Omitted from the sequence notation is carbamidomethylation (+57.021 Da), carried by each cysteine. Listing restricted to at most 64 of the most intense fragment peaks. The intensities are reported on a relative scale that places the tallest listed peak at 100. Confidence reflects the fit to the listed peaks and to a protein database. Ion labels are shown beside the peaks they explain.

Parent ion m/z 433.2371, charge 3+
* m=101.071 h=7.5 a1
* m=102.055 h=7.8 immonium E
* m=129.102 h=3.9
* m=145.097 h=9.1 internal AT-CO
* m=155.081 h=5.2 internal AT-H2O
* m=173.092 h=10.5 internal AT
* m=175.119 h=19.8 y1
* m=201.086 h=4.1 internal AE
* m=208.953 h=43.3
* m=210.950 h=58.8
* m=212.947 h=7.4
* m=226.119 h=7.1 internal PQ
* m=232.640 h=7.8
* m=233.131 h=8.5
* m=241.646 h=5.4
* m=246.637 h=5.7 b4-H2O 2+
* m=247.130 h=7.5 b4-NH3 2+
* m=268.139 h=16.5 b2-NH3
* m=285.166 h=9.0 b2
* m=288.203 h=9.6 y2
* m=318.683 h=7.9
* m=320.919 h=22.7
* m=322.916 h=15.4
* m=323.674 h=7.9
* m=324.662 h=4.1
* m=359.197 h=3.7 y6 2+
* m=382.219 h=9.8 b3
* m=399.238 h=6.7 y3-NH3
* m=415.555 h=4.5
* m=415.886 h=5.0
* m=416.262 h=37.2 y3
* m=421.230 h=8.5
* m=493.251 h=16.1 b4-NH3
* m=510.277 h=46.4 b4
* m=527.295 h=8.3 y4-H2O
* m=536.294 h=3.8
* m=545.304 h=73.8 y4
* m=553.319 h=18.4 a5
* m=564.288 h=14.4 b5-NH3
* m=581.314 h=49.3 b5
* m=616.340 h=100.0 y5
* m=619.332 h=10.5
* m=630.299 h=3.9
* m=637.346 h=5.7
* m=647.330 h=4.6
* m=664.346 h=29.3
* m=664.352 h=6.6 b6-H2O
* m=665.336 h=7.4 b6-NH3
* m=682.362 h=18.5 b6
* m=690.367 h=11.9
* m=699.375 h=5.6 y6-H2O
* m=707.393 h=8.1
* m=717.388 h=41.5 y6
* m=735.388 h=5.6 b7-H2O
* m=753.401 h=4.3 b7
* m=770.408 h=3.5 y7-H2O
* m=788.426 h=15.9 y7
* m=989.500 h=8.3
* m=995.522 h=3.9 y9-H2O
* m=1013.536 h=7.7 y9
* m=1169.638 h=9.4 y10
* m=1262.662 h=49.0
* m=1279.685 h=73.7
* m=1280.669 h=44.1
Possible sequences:
#1 QRPQATAEQIR - very strong
Elemental formula: C53H92N20O18
Theoretical neutral mass: 1296.6898 Da
Error: -0.3 ppm
Backbone bonds with an ion: 10 of 10
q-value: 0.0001
Source protein: Ubiquitin-associated protein 2-like (UBAP2L, Q14157)
Residues: 27-37
Species: Homo sapiens
Measured neutral mass: 1296.689 Da

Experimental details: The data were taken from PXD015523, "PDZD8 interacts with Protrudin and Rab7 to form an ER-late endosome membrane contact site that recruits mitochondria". Sample source (organism): Homo sapiens. Conditions of this sample: strain: HCT116; material: cells; treatment: DSP crosslinking; extract: immunoprecipitation, on-bead tryptic digest. Digest: trypsin. The peptides were measured on Q Exactive Plus. Charge deconvolution was applied to those fragments whose charge was readable.